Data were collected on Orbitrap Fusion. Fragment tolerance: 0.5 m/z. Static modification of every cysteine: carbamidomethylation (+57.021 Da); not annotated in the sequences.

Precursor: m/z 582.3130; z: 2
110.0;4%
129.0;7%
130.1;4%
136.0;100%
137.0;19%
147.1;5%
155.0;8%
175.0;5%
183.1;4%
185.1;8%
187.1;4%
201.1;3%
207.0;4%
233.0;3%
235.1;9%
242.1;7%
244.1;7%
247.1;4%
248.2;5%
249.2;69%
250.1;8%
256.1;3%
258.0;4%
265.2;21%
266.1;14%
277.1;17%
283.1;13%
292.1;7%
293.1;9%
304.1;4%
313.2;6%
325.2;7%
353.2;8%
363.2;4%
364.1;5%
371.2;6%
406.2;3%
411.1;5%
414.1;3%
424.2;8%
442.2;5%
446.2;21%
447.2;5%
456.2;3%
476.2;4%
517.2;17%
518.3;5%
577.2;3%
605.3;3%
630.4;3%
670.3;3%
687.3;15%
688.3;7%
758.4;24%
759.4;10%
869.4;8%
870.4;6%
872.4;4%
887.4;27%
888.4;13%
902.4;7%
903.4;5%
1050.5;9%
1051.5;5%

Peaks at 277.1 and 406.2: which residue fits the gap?
The gap equals 129.1 and corresponds to glutamate (E), which has a residue mass of 129.0.

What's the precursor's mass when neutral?
(m/z − 1.00728) × 2 = 1162.611 Da.

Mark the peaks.
136.0 [immonium Y], 155.0 [y(1)], 249.2 [a(2)], 265.2 [y(2)-H2O], 277.1 [b(2)], 283.1 [y(2)], 406.2 [b(3)], 446.2 [y(3)], 447.2 [y(3) isotope], 517.2 [y(4)], 518.3 [y(4) isotope], 630.4 [y(5)], 670.3 [y(6)-NH3], 687.3 [y(6)], 688.3 [y(6) isotope], 758.4 [y(7)], 759.4 [y(7) isotope], 869.4 [y(8)-H2O], 887.4 [y(8)], 888.4 [y(8) isotope], 1050.5 [y(9)], 1051.5 [y(9) isotope]

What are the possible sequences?
LYEAGLAYQK[+8.0142]
Est. probability: 99%
Other possibilities: none

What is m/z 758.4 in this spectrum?
At m/z 758.4 the ion is y(7), which denotes the last 7 residues (AGLAYQK), charge 1+.